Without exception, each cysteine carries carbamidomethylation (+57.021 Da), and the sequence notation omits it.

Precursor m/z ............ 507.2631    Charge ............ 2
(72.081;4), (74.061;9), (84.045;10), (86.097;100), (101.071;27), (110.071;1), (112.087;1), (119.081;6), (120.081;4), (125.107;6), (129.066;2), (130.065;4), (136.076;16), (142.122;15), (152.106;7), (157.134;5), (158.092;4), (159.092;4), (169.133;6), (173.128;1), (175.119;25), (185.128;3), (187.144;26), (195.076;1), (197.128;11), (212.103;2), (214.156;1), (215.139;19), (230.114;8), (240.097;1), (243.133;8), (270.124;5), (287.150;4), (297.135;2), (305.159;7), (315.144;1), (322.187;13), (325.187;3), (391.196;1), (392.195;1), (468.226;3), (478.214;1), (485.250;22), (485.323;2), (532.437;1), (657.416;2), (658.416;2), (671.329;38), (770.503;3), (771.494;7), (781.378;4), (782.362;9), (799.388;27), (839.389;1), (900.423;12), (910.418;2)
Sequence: LTQWYFR, 99%
Modifications: none | Calculated monoisotopic mass: 1012.5131 Da | Mass error: -1.4 ppm | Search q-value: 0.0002 | Protein: Leucine--tRNA ligase (leuS, A0A4Y4B777) | Order not fixed by the main ion series: L1-T2
Fragment annotation:
86.097 immonium L/I
671.329 y4
101.071 immonium Q
799.388 y5
187.144 a2
175.119 y1
485.250 y3
215.139 b2
136.076 immonium Y
322.187 y2
197.128 b2-H2O
84.045 immonium Q-NH3
74.061 immonium T
782.362 y5-NH3
230.114 int. TQ
305.159 y2-NH3
159.092 immonium W
120.081 immonium F
287.150 int. QW-CO
158.092 y1-NH3
325.187 b3-H2O
468.226 y3-NH3
212.103 int. TQ-H2O
315.144 int. QW
112.087 immonium R-NH3

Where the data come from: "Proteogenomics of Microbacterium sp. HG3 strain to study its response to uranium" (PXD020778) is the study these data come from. Material from Microbacterium sp. was analysed. Peptides were produced with trypsin as the protease. For these measurements the instrument was Q Exactive HF.